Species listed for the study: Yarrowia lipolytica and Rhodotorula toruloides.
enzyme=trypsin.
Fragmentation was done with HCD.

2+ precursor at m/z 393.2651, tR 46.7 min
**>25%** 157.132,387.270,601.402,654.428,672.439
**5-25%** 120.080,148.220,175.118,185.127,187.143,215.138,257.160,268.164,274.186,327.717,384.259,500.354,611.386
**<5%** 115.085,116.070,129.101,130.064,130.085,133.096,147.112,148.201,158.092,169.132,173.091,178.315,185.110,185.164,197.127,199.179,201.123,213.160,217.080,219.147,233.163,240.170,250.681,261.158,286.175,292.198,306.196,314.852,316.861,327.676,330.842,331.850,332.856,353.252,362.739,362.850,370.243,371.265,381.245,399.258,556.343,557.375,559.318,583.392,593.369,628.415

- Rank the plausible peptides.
  IATLIVR (99%)

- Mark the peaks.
  157.132 is a(2); 158.092 is y(1)-NH3; 173.091 is internal AT; 175.118 is y(1); 185.127 is b(2); 185.164 is internal IV-CO; 187.143 is internal TL-CO; 197.127 is internal TL-H2O; 213.160 is internal IV; 215.138 is internal TL; 250.681 is y(4)++; 257.160 is y(2)-NH3; 268.164 is b(3)-H2O; 274.186 is y(2); 286.175 is b(3); 292.198 is y(5)-H2O++; 327.717 is y(6)-H2O++; 370.243 is y(3)-NH3; 371.265 is a(4); 381.245 is b(4)-H2O; 384.259 is prec-H2O++; 387.270 is y(3); 399.258 is b(4); 500.354 is y(4); 583.392 is y(5)-H2O; 601.402 is y(5); 654.428 is y(6)-H2O; 672.439 is y(6)